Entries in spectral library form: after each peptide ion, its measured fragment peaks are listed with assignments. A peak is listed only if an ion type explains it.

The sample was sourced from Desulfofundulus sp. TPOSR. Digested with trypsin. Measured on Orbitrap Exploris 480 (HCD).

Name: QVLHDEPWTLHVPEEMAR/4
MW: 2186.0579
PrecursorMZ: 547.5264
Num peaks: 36
102.06 10 immonium E
104.05 4 immonium M
110.07 59 immonium H
159.09 14 immonium W
175.12 12 y(1)
200.14 6 a(2)
209.14 6 internal-HV-CO
227.11 5 internal-EP
230.64 5 b(4)-H2O++
237.14 7 internal-HV
251.15 5 internal-LH
288.15 7 b(5)-H2O++
352.20 13 internal-TLH
352.68 6 b(6)-H2O++
366.67 32 y(6)++
377.20 10 y(3)
451.27 6 internal-TLHV
461.26 4 b(4)-NH3
484.74 9 y(8)++
489.25 5 y(12)+++
506.24 13 y(4)
545.26 5 b(9)-NH3++
576.28 12 b(5)-NH3
591.81 7 y(10)++
592.30 9 y(10)++ 13C
635.28 10 y(5)
670.33 10 b(11)-NH3++
684.85 6 y(11)++
704.35 5 b(6)-H2O
705.32 23 b(6)-NH3
732.34 100 y(6)
802.38 7 b(7)-NH3
831.41 17 y(7)
968.46 12 y(8)
1201.61 5 b(10)-H2O
1202.60 7 b(10)-NH3
Confidence: very strong, 99%

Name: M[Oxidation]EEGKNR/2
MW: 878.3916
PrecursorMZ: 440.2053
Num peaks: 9
175.12 74 y(1)
249.09 21 a(2)
259.07 12 b(2)-H2O
277.09 25 b(2)
289.16 20 y(2)
408.21 100 precursor-CH4SO++
474.28 60 y(4)
603.32 92 y(5)
732.36 41 y(6)
Confidence: very strong, 99%